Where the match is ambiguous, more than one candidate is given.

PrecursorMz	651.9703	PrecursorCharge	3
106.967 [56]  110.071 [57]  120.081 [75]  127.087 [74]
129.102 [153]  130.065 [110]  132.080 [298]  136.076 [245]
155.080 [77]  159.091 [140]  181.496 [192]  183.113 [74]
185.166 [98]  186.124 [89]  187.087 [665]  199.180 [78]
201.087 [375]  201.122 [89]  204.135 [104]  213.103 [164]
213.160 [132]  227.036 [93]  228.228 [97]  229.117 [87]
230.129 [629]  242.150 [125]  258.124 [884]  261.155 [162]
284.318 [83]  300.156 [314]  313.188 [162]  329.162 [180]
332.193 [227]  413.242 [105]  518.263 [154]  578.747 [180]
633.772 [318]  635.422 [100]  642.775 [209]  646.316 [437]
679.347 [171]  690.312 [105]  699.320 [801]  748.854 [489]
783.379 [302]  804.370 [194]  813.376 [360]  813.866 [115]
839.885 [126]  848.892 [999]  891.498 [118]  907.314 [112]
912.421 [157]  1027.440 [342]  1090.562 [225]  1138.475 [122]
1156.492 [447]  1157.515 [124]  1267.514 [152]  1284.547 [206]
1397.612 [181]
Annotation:
204.135	y2 +GK
261.155	y3 +G
332.193	y4 +A
518.263	y6 +GE
646.316	y8 +GA
783.379	y9 +H
912.421	y10 +E
1027.440	y11 +D
1156.492	y12 +E
578.747	y12^2
1284.547	y13 +Q
642.775	y13^2
699.320	y14^2 +L
748.854	y15^2 +V
813.376	y16^2 +E
848.892	y17^2 +A
258.124	b2 +AW
329.162	b3 +A
129.102	y1-18
186.124	y2-18
1138.475	y12-18
1267.514	y13-17
633.772	y13-18^2
690.312	y14-18^2
804.370	y16-18^2
839.885	y17-18^2
230.129	a2
185.166	int. VL-28
201.087	int. AE
201.122	int. EV-28
213.160	int. VL
229.117	int. EV
242.150	int. LQ
300.156	int. AEV
413.242	int. AEVL
110.071	imm(H)
159.091	imm(W)
Candidate: AWAEVLQEDEHGAGEAGGK
Reliability: 0.99
Mods: none; Formula: C83H124N24O31; Calculated mass: 1952.8864 Da; Precursor mass error: +1.3 ppm; Share of listed intensity explained: 73%; Backbone bonds with an ion: 14 of 18; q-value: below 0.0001; Organism: Toxoplasma gondii; Order not fixed by the main ion series: A1-W2, G12-A13, G14-E15, G18-K19

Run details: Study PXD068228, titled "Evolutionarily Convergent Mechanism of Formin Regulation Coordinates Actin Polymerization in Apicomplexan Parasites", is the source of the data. The sample analysed here came from Toxoplasma gondii ME49. Bead-bound proteins boiled in reducing buffer, partly separated on 12% Bis-Tris gel, Coomassie-stained, excised, reduced, alkylated, trypsin-digested in gel; 2 h C18 nanoLC on Orbitrap Eclipse, data-dependent HCD MS2. Conditions of this sample: strain: ME49; extract: in-gel tryptic digest. For digestion, trypsin was used. Data were collected on Orbitrap Eclipse.